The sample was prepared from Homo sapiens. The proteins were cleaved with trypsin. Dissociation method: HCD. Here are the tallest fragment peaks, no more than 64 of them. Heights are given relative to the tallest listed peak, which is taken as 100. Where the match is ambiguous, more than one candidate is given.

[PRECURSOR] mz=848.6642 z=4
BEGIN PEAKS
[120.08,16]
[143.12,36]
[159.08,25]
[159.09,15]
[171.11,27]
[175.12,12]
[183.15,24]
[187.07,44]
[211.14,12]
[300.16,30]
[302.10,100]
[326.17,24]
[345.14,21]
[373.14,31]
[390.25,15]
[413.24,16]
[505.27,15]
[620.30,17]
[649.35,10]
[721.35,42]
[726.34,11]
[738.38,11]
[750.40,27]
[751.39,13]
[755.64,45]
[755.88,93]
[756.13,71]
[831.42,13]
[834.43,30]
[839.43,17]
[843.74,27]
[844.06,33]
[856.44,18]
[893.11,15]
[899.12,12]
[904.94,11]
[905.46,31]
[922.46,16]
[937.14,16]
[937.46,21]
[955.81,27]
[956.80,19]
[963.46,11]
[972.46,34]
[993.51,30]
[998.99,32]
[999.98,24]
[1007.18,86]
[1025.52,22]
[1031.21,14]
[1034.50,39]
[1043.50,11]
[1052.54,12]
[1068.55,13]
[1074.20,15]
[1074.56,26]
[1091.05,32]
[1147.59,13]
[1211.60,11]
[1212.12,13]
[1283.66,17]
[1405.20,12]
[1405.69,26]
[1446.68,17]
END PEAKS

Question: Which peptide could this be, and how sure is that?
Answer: GEDAPLDQGSGAILASTFSKSGSYFALTDDSKR
Posterior probability: 0.99

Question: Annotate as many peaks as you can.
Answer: 120.08 Imm-F, 159.08 a2, 175.12 y1, 183.15 internal PL-CO, 187.07 b2, 211.14 internal PL, 302.10 b3, 326.17 internal PLD, 345.14 a4, 373.14 b4, 390.25 y3, 505.27 y4, 620.30 y5, 721.35 y6, 831.42 y15++, 834.43 y7, 904.94 y16++, 905.46 y8, 937.14 y27+++, 998.99 y18++, 1007.18 y29+++, 1034.50 y19++, 1052.54 y9, 1091.05 y20++, 1147.59 y21++, 1211.60 y23++, 1283.66 y25++, 1405.20 y27++, 1405.69 y27++ 13C, 1446.68 y13

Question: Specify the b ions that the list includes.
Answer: b2, b3 and b4.

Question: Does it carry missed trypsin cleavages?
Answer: Missed after K20 and K32; count 2.

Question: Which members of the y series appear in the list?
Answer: y1, y3, y4, y5, y6, y7, y8, y9, y13, y15, y16, y18, y19, y20, y21, y23, y25, y27 and y29.